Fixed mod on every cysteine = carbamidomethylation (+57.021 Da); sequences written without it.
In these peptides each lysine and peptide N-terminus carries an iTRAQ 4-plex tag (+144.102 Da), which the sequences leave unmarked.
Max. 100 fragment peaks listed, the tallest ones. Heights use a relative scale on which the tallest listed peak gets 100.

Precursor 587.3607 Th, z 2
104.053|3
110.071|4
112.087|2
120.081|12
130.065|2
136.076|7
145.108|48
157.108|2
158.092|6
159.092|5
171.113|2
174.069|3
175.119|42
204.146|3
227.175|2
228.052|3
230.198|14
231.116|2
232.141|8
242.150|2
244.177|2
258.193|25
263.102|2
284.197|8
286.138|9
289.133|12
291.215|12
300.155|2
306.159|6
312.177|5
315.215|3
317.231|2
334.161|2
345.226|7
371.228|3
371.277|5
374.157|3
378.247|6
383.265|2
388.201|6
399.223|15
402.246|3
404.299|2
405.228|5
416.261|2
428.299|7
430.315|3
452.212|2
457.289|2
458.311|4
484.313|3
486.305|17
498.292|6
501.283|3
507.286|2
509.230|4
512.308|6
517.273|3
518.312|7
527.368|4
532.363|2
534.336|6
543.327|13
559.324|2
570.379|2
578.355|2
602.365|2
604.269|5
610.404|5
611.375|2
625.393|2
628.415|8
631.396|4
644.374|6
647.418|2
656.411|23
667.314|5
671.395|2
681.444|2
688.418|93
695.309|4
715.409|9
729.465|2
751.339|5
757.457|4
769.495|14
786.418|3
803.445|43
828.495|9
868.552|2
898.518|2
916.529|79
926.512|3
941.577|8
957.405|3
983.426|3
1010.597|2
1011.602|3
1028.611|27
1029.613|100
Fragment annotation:
ion	m/z
y1	175.12
y2	306.16
y3	405.23
y4	518.31
y5	631.40
y6	688.42
y7	803.45
y8	916.53
b1	258.19
b2	371.28
b3	486.31
b4	543.33
b5	656.41
b6	769.50
y1-18	157.11
y1-17	158.09
y2-17	289.13
y3-17	388.20
y4-17	501.28
y6-17	671.40
y7-17	786.42
y8-18	898.52
a1	230.20
a3	458.31
a5	628.42
parent-18^2	578.36
GL internal	171.11
LL internal	227.18
VM internal	231.12
GLL internal	284.20
IDG internal	286.14
GLLV internal	383.27
IDGL internal	399.22
imm M	104.05
imm R-17	112.09
intact tag	145.11
Proposed peptides:
  IIDGLLVMR, probability 0.99
Modified residues: only the fixed ones | Elemental formula: C50[13C]3H96N13[15N]O13S | Calculated mass: 1172.7073 Da | Precursor error: -0.4 ppm | Intensity explained: 59% | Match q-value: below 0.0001 | Stretches of unproven order: none

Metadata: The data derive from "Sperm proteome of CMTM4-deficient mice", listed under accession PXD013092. This sample is of Mus musculus origin. Sample details: material: sperm; itraq mix: Cmtm4 knockout and wild type. The proteins underwent trypsin digestion. Measured on Q Exactive.